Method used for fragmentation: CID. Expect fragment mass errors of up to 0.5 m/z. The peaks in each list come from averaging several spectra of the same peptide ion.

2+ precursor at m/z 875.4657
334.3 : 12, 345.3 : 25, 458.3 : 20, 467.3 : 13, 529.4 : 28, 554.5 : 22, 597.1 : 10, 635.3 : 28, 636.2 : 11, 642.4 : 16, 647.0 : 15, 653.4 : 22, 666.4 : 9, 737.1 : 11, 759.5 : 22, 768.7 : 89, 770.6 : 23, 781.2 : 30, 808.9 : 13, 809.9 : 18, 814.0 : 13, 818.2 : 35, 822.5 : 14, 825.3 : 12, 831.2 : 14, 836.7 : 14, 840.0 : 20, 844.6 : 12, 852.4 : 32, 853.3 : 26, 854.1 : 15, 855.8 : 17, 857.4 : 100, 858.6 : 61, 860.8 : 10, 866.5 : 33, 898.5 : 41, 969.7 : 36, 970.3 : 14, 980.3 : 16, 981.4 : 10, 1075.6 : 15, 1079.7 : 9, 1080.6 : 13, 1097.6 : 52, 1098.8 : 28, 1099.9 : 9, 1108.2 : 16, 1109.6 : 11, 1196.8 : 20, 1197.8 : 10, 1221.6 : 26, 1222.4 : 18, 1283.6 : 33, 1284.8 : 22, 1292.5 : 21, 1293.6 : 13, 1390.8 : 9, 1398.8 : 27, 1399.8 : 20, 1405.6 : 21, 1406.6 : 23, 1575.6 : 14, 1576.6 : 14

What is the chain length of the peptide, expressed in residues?
16 amino acid residues.

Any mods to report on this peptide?
Negative.

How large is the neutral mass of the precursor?
It comes to 1748.917 Da, via (m/z − 1.00728) × 2.

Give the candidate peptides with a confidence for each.
DVHDSVQAQQIALGLR (prob. 0.99)

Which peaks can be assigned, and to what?
334.3 [b3-H2O], 345.3 [y3], 458.3 [y4], 467.3 [b4], 529.4 [y5], 635.3 [b6-H2O], 636.2 [b6-H2O isotope], 642.4 [y6], 647.0 [b12++], 653.4 [b6], 768.7 [y14++], 770.6 [y7], 781.2 [b7], 818.2 [y15++], 852.4 [b8], 866.5 [precursor-H2O++], 898.5 [y8], 969.7 [y9], 980.3 [b9], 981.4 [b9 isotope], 1080.6 [y10-NH3 or a10], 1097.6 [y10], 1196.8 [y11], 1197.8 [y11 isotope], 1221.6 [b11], 1222.4 [b11 isotope], 1283.6 [y12], 1292.5 [b12], 1293.6 [b12 isotope], 1398.8 [y13], 1399.8 [y13 isotope], 1405.6 [b13], 1406.6 [b13 isotope]

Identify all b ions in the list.
b4, b6, b7, b8, b9, b11, b12 and b13.

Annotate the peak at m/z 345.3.
That peak, m/z 345.3, is y3: the last 3 residues (GLR), charge 1+.

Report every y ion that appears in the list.
y3, y4, y5, y6, y7, y8, y9, y10, y11, y12, y13, y14 and y15.

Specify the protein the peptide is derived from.
Probable 5-methyltetrahydropteroyltriglutamate--homocysteine methyltransferase (met26, Q9UT19), residues 578 to 593.